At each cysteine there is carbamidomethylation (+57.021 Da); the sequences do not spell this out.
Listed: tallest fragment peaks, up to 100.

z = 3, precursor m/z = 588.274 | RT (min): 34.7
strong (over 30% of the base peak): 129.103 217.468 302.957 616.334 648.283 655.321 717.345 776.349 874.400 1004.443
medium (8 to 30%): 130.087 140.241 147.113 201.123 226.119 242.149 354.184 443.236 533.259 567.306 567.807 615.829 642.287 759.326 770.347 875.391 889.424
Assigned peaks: 147.113: y1 | 533.259: y4 | 648.283: y5 | 776.349: y6 | 889.424: y7 | 1004.443: y8 | 874.400: b8 | 129.103: y1-H2O | 130.087: y1-NH3 | 759.326: y6-NH3 | 226.119: b2-NH3 | 642.287: b6-H2O
Proposed peptides: {"NKSNESVDIQDQEEK": "90%"}
Mods: none
Formula: C70H115N21O32
Calculated mass: 1761.8017 Da
Explained intensity: 49%
Backbone bonds with an ion: 6 of 14
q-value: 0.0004
Protein: Telomere-associated protein RIF1 (RIF1, Q5UIP0)
Organism: Homo sapiens
Precursor neutral mass: 1761.800 Da

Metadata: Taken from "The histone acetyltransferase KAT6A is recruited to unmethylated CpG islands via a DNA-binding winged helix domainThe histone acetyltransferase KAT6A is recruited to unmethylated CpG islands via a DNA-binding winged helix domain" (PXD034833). The sample under study is from Homo sapiens. Recorded for this sample: strain: HEK293; material: cells; extract: FLAG immunoprecipitation. Protein digestion was performed with trypsin. Setup: Q Exactive HF, HCD.